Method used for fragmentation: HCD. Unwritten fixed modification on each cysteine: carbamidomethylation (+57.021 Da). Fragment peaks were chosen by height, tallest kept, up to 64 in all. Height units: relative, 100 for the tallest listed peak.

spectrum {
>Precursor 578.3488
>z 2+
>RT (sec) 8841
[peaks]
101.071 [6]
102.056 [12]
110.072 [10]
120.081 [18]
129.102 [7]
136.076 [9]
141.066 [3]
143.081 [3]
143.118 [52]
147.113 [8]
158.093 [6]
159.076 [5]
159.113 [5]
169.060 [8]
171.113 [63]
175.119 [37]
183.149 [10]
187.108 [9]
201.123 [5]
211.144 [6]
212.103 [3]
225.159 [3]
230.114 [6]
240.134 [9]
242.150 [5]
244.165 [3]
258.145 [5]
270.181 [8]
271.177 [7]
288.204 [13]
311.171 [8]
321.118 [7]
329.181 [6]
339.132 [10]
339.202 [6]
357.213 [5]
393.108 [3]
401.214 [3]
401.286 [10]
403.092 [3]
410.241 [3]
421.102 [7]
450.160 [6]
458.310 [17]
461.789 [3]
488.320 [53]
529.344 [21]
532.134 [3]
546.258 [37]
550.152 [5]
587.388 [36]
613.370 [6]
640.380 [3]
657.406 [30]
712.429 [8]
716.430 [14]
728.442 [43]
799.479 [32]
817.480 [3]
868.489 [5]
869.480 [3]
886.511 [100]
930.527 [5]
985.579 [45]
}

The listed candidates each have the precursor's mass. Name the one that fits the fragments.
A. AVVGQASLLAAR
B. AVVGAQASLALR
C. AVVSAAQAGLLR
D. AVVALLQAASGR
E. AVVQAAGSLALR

C fits best. Series b and y, matched ions: 5 for A, 7 for B, 14 for C, 5 for D and 7 for E.

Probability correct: 99%
Fragment matches: {"imm. Q": 101.071, "internal SA-H2O": 141.066, "internal AA": 143.081, "a2+": 143.118, "y1-NH3+": 158.093, "internal SA": 159.076, "internal VS-CO": 159.113, "b2+": 171.113, "y1+": 175.119, "internal VS": 187.108, "internal SAA-H2O": 212.103, "internal SAA": 230.114, "internal VSA-H2O": 240.134, "internal AGL": 242.150, "internal VSA": 258.145, "b3+": 270.181, "y2-NH3+": 271.177, "y2+": 288.204, "internal VSAA": 329.181, "b4-H2O+": 339.202, "b4+": 357.213, "y3+": 401.286, "b5-H2O+": 410.241, "y4+": 458.310, "y5+": 529.344, "y6-NH3+": 640.380, "y6+": 657.406, "y7+": 728.442, "y8+": 799.479, "b10+": 868.489, "y9-NH3+": 869.480, "y9+": 886.511, "y10+": 985.579}